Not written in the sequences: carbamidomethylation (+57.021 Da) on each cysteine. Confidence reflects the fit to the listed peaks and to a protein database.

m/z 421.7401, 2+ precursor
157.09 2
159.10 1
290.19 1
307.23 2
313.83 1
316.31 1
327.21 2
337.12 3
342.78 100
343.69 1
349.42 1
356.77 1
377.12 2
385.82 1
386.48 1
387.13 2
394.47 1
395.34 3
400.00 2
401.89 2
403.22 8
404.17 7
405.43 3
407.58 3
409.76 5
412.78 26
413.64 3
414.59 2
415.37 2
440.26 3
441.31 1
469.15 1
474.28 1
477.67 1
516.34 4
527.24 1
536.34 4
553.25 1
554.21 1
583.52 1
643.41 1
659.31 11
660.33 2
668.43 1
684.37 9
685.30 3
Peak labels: 327.21 b4 | 342.78 y6++ | 403.22 y3 | 412.78 p-H2O++ | 440.26 b5 | 516.34 y4 | 536.34 b6-NH3 | 684.37 y6 | 685.30 y6 iso1
Rank 1: ASPALLDR
Estimated probability: 0.99
Alternatives: none
Chemical formula: C36H63N11O12
Order not fixed by the main ion series: A1-S2, P3-A4, L6-R8

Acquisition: The sample analysed here came from Ceratopteris richardii. Experimental condition: run type: fraction series; material: frond extract; extract: native extract, size exclusion chromatography. Protein cleavage by trypsin. Instrument | Orbitrap Fusion. Low-resolution MS/MS; allow 0.5 m/z on fragment masses.